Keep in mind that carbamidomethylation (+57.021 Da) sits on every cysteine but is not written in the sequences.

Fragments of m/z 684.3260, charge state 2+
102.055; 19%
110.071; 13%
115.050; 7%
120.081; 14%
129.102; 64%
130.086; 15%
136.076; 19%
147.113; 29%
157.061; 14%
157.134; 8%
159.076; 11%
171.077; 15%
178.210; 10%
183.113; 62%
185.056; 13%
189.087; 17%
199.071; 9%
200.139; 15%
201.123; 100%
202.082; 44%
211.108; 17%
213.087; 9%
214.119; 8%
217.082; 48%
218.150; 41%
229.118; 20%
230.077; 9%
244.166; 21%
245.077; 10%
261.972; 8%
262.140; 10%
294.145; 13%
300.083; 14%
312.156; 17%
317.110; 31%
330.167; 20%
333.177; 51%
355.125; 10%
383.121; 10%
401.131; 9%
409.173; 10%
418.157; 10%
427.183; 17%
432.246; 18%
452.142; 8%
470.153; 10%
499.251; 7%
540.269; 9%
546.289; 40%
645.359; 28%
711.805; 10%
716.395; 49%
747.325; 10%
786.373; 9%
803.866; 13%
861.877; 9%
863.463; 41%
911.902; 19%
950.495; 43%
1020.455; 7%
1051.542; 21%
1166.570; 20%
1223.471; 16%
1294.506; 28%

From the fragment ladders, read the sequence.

The precursor has m/z 684.3260 and charge 2+, which gives a neutral mass of 1366.637 Da.

y series, C-terminal residue first, counted from water plus a proton (19.018):
y1 147.113: +128.095 = K
y2 218.150: +71.037 = A
y3 333.177: +115.027 = possibly D
y4 432.246: +99.069 = V
y5 546.289: +114.043 = N
y6 645.359: +99.070 = V
y7 716.395: +71.036 = A
y8 863.463: +147.068 = F
y9 950.495: +87.032 = S
y10 1051.542: +101.047 = T
y11 1166.570: +115.028 = D
MH+ - last y ion: 201.07 = a gap, perhaps N + S

b series, N-terminal end first, starting from the mass of a proton (1.007):
b2 202.082: +201.075 = a gap, perhaps N + S
b3 317.110: +115.028 = D
b4 418.157: +101.047 = T

These singly charged ions give only part of the sequence: [201.075 Da]DTSFAVNV[115.027 Da]AK.

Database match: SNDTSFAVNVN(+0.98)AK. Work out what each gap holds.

- SN: calculated 201.075, observed 201.075
- N(+0.98): calculated 115.027, observed 115.027
Its calculated mass is 1366.636 Da, and the precursor gives 1366.637.

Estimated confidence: confident
Peak labels: 201.123 -> y2-NH3 | 129.102 -> y1-H2O | 333.177 -> y3 | 716.395 -> y7 | 217.082 -> int. DT | 202.082 -> b2 | 950.495 -> y9 | 863.463 -> y8 | 218.150 -> y2 | 546.289 -> y5 | 317.110 -> b3 | 147.113 -> y1 | 645.359 -> y6 | 1051.542 -> y10 | 1166.570 -> y11 | 432.246 -> y4 | 189.087 -> int. TS | 130.086 -> y1-NH3 | 200.139 -> y2-H2O | 171.077 -> int. TS-H2O | 300.083 -> b3-NH3 | 120.081 -> Imm-F | 185.056 -> b2-NH3 | 418.157 -> b4 | 401.131 -> b4-NH3 | 199.071 -> int. DT-H2O | 230.077 -> int. ND | 214.119 -> int. VN